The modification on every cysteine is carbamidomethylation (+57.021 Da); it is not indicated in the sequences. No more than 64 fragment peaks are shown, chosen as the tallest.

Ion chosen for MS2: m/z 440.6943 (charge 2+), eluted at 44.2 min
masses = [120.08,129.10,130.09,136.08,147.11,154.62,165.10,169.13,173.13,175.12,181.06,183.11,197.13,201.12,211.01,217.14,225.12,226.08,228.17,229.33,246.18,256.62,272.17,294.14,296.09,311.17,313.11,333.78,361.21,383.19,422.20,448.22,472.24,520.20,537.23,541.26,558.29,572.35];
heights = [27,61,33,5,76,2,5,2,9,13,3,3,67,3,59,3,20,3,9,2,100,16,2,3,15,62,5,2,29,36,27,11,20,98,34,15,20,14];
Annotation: 147.11 (y1), 246.18 (y2), 361.21 (y3), 225.12 (b2), 130.09 (y1-NH3), 228.17 (y2-H2O), 472.24 (y4-NH3), 558.29 (y5-H3PO4), 294.14 (b3-H3PO4), 422.20 (b4-H3PO4), 537.23 (b5-H3PO4), 197.13 (a2)
ID: (pyro)-QIS(ph)QDVK, very strong
Chemical formula: C34H58N9O16P | Calculated monoisotopic mass: 879.3739 Da | Precursor error: +0.2 ppm | Bond coverage: 4 of 6 | Species: Homo sapiens | Observed mass: 879.374 Da

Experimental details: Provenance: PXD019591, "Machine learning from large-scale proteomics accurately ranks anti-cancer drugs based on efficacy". The sample was prepared from Homo sapiens. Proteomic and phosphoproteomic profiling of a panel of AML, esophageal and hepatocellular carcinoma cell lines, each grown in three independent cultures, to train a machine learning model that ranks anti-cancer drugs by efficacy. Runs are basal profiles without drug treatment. The peptides result from digestion with trypsin. The spectra were recorded on Q Exactive Plus.